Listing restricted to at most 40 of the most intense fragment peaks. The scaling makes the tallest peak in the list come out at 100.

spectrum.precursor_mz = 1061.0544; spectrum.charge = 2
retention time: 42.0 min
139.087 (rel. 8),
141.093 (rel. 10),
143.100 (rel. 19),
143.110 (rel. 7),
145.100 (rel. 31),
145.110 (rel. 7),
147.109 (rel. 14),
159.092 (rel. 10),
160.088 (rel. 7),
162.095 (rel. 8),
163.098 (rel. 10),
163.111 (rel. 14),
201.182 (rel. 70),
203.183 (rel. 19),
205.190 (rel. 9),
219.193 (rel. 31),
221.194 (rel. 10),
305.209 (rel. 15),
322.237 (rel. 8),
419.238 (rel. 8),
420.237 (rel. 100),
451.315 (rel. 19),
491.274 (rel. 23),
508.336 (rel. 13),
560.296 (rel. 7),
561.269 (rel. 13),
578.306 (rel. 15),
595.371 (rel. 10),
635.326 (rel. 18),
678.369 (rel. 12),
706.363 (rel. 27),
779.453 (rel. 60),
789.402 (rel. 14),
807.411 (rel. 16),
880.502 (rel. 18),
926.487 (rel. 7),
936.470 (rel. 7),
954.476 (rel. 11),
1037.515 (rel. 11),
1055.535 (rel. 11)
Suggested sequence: [iTRAQ8plex]-DASGATFTWTPSSGK[iTRAQ8plex] [0.99]
Mods: an iTRAQ 8-plex tag on the N-terminus and an iTRAQ 8-plex tag on K15; Share of listed intensity explained: 58%; Bonds covered: 13 of 14; Observed mass: 2120.094 Da; Stretches of unproven order: P11-S12
Fragment assignments:
139.087 (rel. 8) n/a,
141.093 (rel. 10) n/a,
143.100 (rel. 19) n/a,
143.110 (rel. 7) n/a,
145.100 (rel. 31) n/a,
145.110 (rel. 7) n/a,
147.109 (rel. 14) n/a,
159.092 (rel. 10) imm. W,
160.088 (rel. 7) n/a,
162.095 (rel. 8) n/a,
163.098 (rel. 10) n/a,
163.111 (rel. 14) n/a,
201.182 (rel. 70) n/a,
203.183 (rel. 19) n/a,
205.190 (rel. 9) n/a,
219.193 (rel. 31) n/a,
221.194 (rel. 10) n/a,
305.209 (rel. 15) cleaved tag,
322.237 (rel. 8) n/a,
419.238 (rel. 8) n/a,
420.237 (rel. 100) b1,
451.315 (rel. 19) y1,
491.274 (rel. 23) b2,
508.336 (rel. 13) y2,
560.296 (rel. 7) b3-H2O,
561.269 (rel. 13) n/a,
578.306 (rel. 15) b3,
595.371 (rel. 10) y3,
635.326 (rel. 18) b4,
678.369 (rel. 12) a5,
706.363 (rel. 27) b5,
779.453 (rel. 60) y5,
789.402 (rel. 14) b6-H2O,
807.411 (rel. 16) b6,
880.502 (rel. 18) y6,
926.487 (rel. 7) a7,
936.470 (rel. 7) b7-H2O,
954.476 (rel. 11) b7,
1037.515 (rel. 11) b8-H2O,
1055.535 (rel. 11) b8

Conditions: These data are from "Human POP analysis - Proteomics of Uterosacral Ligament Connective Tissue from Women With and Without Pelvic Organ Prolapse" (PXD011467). The sample is from Homo sapiens. Conditions of this sample: material: uterosacral ligament connective tissue. Digestion of the proteins employed trypsin. Tandem mass spectra were obtained on Q Exactive.